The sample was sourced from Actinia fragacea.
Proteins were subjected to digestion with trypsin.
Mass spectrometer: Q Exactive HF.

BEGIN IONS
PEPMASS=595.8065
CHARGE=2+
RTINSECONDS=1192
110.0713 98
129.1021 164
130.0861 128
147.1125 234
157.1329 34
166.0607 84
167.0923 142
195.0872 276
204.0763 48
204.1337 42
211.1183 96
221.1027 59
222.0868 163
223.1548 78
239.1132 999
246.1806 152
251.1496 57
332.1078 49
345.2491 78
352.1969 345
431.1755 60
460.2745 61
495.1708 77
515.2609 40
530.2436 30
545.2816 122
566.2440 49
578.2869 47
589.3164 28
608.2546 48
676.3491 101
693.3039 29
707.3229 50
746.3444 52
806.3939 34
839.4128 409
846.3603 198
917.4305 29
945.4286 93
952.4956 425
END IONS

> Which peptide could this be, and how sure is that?
1. THIYSEDVVK (confident)

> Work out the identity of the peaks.
immonium H at 110.0713, y(1)-H2O at 129.1021, y(1)-NH3 at 130.0861, y(1) at 147.1125, a(2) at 211.1183, b(2)-H2O at 221.1027, internal-HI-CO at 223.1548, b(2) at 239.1132, y(2) at 246.1806, internal-HI at 251.1496, internal-SED at 332.1078, y(3) at 345.2491, b(3) at 352.1969, internal-SEDV at 431.1755, y(4) at 460.2745, internal-YSED at 495.1708, b(4) at 515.2609, y(9)++ at 545.2816, y(5) at 589.3164, y(6) at 676.3491, y(7) at 839.4128, b(7) at 846.3603, a(8) at 917.4305, b(8) at 945.4286, y(8) at 952.4956

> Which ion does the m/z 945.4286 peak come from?
At m/z 945.4286: b(8), corresponding to the first 8 residues (THIYSEDV), charge 1+.

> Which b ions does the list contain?
b2, b3, b4, b7 and b8.

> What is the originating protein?
Beta-hexosaminidase (LOC116287940, A0A6P8HD84, Actinia tenebrosa), residues 250 to 259.

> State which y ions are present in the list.
y1, y2, y3, y4, y5, y6, y7, y8 and y9.